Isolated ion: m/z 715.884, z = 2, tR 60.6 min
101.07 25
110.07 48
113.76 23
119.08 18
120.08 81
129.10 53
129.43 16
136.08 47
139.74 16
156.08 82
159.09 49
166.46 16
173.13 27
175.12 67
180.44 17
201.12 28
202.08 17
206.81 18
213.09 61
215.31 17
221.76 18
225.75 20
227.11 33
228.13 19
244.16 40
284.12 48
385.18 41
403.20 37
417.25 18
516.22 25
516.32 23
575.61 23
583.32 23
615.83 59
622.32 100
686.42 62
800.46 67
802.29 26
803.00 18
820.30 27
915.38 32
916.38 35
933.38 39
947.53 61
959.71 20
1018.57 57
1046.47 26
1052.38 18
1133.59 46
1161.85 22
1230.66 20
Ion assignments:
  175.12 y(1)+ +R
  417.25 y(3)+ +EL
  516.32 y(4)+ +V
  686.42 y(6)+ +GL
  800.46 y(7)+ +N
  947.53 y(8)+ +F
  1018.57 y(9)+ +A
  1133.59 y(10)+ +D
  1230.66 y(11)+ +P
  615.83 y(11)++
  201.12 b(2)+ +IS
  173.13 a(2)+
  284.12 internal-PDA
  120.08 F immonium
Potential peptides:
- ISPDAFNGLVELR (almost certain)
Modified residues: none
Molecular formula: C64H103N17O20
Explained intensity: 36%
Bonds covered: 9 of 12
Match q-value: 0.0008
Neutral mass: 1429.753 Da

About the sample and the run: Proteins were digested with trypsin. The instrument in this experiment was Q Exactive HF-X.